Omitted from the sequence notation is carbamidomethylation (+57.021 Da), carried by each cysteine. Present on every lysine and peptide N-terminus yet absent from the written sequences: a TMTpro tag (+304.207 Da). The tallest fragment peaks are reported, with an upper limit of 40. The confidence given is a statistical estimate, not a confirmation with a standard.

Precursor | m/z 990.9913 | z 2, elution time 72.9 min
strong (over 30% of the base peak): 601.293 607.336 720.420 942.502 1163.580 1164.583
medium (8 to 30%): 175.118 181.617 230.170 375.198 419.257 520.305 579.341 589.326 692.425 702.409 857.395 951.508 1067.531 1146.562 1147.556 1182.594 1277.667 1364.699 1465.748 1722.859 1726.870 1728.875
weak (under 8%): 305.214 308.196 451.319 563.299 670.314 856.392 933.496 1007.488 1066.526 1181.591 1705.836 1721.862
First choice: NTSLPPLWS(ph)PEAER
Estimated probability: 99%
Runners-up: -
Monoisotopic mass: 1979.9678 Da
Explained intensity: 48%
Cleavages seen: 7 of 13
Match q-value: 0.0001
Measured neutral mass: 1979.968 Da
Residues whose order the peaks leave open: P5-S9, P10-E11, A12-E13
Fragment assignments:
m/z 175.118: y1
m/z 305.214: tag ion
m/z 308.196: internal LPP
m/z 375.198: y3
m/z 419.257: b1
m/z 520.305: b2
m/z 579.341: a3
m/z 589.326: b3-H2O
m/z 601.293: y5
m/z 607.336: b3
m/z 670.314: y6-H3PO4
m/z 692.425: a4
m/z 702.409: b4-H2O
m/z 720.420: b4
m/z 856.392: y7-H3PO4
m/z 857.395: y7-H3PO4 isotope
m/z 1066.526: y9-H3PO4
m/z 1163.580: y10-H3PO4

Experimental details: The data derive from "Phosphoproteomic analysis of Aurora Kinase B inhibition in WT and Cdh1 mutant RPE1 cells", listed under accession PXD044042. Sample from Homo sapiens. Experimental condition: strain: RPE1; material: cells; tmt mix: wild type and Cdh1 mutant, barasertib and untreated. The digesting enzyme was trypsin. Note that the data were acquired on Orbitrap Eclipse with HCD fragmentation.